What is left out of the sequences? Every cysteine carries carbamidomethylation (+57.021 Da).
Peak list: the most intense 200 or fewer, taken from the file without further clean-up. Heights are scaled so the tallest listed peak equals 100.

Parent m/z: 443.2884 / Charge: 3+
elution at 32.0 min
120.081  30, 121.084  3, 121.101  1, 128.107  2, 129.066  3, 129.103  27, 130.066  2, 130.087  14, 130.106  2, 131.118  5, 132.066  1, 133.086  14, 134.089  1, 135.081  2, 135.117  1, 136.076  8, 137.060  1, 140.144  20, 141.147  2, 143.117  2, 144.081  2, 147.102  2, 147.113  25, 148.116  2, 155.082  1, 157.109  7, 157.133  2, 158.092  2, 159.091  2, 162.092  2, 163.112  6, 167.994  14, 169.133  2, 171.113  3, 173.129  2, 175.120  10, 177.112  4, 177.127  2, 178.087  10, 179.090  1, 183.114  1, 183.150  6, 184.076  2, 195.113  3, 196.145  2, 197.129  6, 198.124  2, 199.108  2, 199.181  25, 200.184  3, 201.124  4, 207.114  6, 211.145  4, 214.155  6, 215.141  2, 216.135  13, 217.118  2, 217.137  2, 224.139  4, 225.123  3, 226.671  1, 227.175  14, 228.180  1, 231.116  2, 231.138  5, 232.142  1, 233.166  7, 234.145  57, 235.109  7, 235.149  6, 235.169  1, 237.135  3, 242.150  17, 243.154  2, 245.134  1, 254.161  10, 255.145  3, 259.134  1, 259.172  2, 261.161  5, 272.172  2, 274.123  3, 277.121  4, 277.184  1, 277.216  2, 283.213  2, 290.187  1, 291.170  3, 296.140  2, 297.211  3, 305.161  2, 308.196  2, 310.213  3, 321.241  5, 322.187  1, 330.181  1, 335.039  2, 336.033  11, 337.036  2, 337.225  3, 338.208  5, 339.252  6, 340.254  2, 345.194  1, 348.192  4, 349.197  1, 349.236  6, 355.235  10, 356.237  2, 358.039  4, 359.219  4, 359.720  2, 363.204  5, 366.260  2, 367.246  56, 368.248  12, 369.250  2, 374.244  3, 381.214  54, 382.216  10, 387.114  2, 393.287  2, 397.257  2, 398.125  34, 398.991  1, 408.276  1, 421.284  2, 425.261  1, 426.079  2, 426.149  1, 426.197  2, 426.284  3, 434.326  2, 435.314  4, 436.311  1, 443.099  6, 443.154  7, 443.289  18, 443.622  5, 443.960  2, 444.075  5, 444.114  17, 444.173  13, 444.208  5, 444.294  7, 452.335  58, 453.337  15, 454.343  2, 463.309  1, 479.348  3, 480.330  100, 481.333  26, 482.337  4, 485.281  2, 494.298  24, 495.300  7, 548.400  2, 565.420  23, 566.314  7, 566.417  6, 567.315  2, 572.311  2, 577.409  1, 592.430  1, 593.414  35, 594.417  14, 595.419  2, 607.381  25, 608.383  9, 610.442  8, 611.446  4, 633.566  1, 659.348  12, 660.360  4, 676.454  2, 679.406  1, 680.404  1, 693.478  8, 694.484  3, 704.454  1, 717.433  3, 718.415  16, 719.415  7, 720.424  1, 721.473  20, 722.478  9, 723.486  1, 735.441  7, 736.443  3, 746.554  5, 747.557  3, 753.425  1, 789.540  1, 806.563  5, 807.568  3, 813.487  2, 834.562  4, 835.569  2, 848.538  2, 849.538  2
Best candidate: RPLILQLIFSK (firm, 99%)
Molecular formula: C64H110N16O14
Theoretical neutral mass: 1326.8387 Da
Share of listed intensity explained: 68%
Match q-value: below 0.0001
Protein match: Dynamin-2 (DNM2, P50570)
Organism: Homo sapiens
Order not fixed by the main ion series: R1-P2
Peak identities:
147.11: y1
234.15: y2
381.21: y3
494.30: y4
607.38: y5
735.44: y6
254.16: b2
367.25: b3
480.33: b4
593.41: b5
297.21: b5^2+
721.47: b6
834.56: b7
129.10: y1-18
130.09: y1-17
216.14: y2-18
217.12: y2-17
363.20: y3-18
717.43: y6-18
718.42: y6-17
359.22: y6-18^2+
237.14: b2-17
349.24: b3-18
175.12: b3-18^2+
463.31: b4-17
339.25: a3
452.34: a4
565.42: a5
693.48: a6
806.56: a7
443.29: p^3+
183.15: int PL-28
199.18: int LI-28
207.11: int FS-28
211.15: int PL
214.16: int LQ-28
227.18: int LI
233.17: int IF-28
235.11: int FS
242.15: int LQ
261.16: int IF
330.18: int IFS-18
348.19: int IFS
355.24: int ILQ
374.24: int LIF
120.08: imm(F)
121.08: imm(F) M+1
130.11: y1-18 M+1
148.12: y1 M+1
200.18: int LI-28 M+1
217.14: y2-18 M+1
228.18: int LI M+1
235.15: y2 M+1
243.15: int LQ M+1
340.25: a3 M+1
349.20: int IFS M+1
356.24: int ILQ M+1
359.72: y6-18^2+ M+1
368.25: b3 M+1
369.25: b3 M+2
382.22: y3 M+1
443.62: p^3+ M+1
443.96: p^3+ M+2
453.34: a4 M+1
454.34: a4 M+2
481.33: b4 M+1
482.34: b4 M+2
495.30: y4 M+1
594.42: b5 M+1
595.42: b5 M+2
608.38: y5 M+1
694.48: a6 M+1
719.42: y6-17 M+1
720.42: y6-17 M+2
722.48: b6 M+1
723.49: b6 M+2
736.44: y6 M+1
807.57: a7 M+1
835.57: b7 M+1

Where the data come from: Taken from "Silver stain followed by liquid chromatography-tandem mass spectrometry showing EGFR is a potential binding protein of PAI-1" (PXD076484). This sample is of Homo sapiens origin. Sample details: strain: Panc-1; material: pancreatic ductal adenocarcinoma cells; treatment: pull-down with bait Flag-PAI-1; extract: anti-Flag immunoprecipitate. Proteins were cut into peptides with trypsin. Which instrument and fragmentation? Q Exactive Plus and HCD.